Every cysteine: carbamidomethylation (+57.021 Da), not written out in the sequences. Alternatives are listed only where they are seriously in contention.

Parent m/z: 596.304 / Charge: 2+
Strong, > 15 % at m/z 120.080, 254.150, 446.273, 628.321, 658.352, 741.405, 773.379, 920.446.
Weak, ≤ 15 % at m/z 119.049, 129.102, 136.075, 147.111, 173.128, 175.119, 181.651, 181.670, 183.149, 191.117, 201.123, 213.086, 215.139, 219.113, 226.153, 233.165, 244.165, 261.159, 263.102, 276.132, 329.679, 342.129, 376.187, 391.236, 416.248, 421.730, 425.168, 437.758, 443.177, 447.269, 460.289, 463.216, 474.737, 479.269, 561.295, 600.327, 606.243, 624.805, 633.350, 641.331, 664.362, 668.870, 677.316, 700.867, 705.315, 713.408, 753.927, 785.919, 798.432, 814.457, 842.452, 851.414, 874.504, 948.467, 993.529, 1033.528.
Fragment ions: 175.119 y1 +R; 446.273 y4 +SAL; 561.295 y5 +D; 658.352 y6 +P; 329.679 y6^2+; 773.379 y7 +D; 920.446 y8 +F; 1033.528 y9 +L; 641.331 y6-NH3; 254.150 b3-H2O; 244.165 a3; 173.128 internal SL-CO; 201.123 internal SL; 213.086 internal DP; 233.165 internal LF-CO; 261.159 internal LF; 263.102 internal FD; 376.187 internal LFD; 463.216 internal SLFD; 120.080 F immonium
Hits:
  ASLFDPDSALR (very strong, 99%)
PTMs: none; Elemental formula: C52H82N14O18; Calculated mass: 1190.5932 Da; Backbone bonds with an ion: 7 of 10; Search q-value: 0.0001; Protein: UDP-N-acetylmuramoyl-L-alanyl-D-glutamate--2,6-diaminopimelate ligase (murE, P9WJL3); Residues: 263-273; Species: Mycobacterium tuberculosis

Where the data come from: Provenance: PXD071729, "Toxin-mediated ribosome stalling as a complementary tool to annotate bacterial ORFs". The sample was obtained from Mycobacterium tuberculosis H37Rv. Digestion of the proteins employed trypsin. The experiment used Orbitrap Eclipse as its mass spectrometer.